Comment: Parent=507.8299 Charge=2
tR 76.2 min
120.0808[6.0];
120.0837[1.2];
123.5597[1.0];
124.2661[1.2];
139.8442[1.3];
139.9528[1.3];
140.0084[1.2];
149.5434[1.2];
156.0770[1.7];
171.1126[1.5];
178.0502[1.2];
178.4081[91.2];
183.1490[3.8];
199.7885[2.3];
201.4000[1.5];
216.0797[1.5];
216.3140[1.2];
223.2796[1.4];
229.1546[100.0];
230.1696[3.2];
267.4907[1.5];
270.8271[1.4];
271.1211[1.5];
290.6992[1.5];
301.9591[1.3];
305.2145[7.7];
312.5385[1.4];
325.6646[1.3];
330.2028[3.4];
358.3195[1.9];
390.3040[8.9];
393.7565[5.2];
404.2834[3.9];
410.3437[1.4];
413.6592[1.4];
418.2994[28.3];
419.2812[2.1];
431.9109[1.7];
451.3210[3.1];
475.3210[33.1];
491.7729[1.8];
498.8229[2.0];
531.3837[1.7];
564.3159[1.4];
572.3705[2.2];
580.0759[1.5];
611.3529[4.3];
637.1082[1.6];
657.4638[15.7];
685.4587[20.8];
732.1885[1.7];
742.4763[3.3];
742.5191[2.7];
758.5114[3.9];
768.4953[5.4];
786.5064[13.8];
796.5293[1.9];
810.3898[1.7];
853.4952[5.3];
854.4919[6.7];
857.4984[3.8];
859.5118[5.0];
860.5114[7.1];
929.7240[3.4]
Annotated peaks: 229.1546 y2, 305.2145 whole tag, 330.2028 y3, 390.3040 a1, 418.2994 b1, 475.3210 b2, 498.8229 precursor-18^2+, 572.3705 b3, 657.4638 a4, 685.4587 b4, 758.5114 a5, 768.4953 b5-18, 786.5064 b5
Top candidate: [TMTpro]-IGPITPL
Confidence: good
PTMs: a TMTpro tag on the N-terminus; Elemental formula: C42[13C]7H84N8[15N]2O12; Theoretical neutral mass: 1013.6446 Da; Matched intensity: 54%; Bond coverage: 5 of 6; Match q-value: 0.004; Neutral mass: 1013.645 Da; Cleavage: one end was not made by the enzyme; Order not shown by the fragments: P6-L7

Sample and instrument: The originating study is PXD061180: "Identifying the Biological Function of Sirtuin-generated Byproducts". This one is from Homo sapiens. Recorded for this sample: strain: HCT116; material: cell lysate; extract: soluble fraction after 48-58 °C heat gradient; multiplexed treatments: water control, O-acetyl-ADP-ribose, ADP-ribose, nicotinamide, NAD, AMP (1 mM each). Proteins were subjected to digestion with trypsin. MS instrument: Orbitrap Fusion Lumos | fragmentation: HCD.